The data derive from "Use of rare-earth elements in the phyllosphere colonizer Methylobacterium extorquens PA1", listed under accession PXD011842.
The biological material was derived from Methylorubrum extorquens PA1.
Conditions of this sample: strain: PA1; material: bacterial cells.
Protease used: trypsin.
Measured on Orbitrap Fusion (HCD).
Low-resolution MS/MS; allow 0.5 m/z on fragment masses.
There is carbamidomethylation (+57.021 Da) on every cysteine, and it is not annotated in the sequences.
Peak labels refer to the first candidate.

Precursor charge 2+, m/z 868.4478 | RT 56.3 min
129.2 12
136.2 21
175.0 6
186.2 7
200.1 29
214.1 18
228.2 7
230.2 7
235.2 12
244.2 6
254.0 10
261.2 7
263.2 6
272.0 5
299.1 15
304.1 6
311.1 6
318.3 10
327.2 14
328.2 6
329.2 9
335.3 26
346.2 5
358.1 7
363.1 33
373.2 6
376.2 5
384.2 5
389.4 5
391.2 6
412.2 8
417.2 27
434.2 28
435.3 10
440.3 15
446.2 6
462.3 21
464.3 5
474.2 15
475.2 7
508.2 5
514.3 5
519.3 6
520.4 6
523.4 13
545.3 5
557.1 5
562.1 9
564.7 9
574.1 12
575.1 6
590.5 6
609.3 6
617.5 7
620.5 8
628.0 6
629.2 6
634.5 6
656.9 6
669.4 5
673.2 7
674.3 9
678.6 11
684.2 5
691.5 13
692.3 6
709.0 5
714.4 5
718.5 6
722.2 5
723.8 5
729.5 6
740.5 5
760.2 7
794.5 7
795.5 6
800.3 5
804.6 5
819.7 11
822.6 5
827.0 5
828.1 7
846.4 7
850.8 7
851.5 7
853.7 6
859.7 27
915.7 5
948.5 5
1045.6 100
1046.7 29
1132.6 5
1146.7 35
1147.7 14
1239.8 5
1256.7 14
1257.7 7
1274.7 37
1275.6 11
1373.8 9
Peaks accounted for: y2 at 304.1 | y3 at 417.2 | y5 at 617.5 | y6 at 718.5 | y7 at 819.7 | y8 at 948.5 | y9 at 1045.6 | y9++ at 523.4 | y10 at 1146.7 | y10++ at 574.1 | y11 at 1274.7 | y12 at 1373.8 | b2 at 129.2 | b3 at 200.1 | b4 at 363.1 | b5 at 462.3 | b6 at 590.5 | b7 at 691.5 | y11-H2O at 1256.7 | y12-H2O++ at 678.6 | b7-NH3 at 674.3 | a4 at 335.3 | a5 at 434.2 | p-H2O++ at 859.7 | imm. Y at 136.2 | b7 M+1 at 692.3 | y9 M+1 at 1046.7 | y10 M+1 at 1147.7 | y11 M+1 at 1275.6
Potential peptides: {"GAAYVQTPETTSLIER": "almost certain, 99%"}
Modifications: none; Formula: C75H122N20O27; Theoretical neutral mass: 1734.8788 Da; Error: +1.3 ppm; Explained intensity: 54%; Cleavages seen: 12 of 15; Precursor neutral mass: 1734.881 Da; Order not shown by the fragments: G1-A2, S12-L13, E15-R16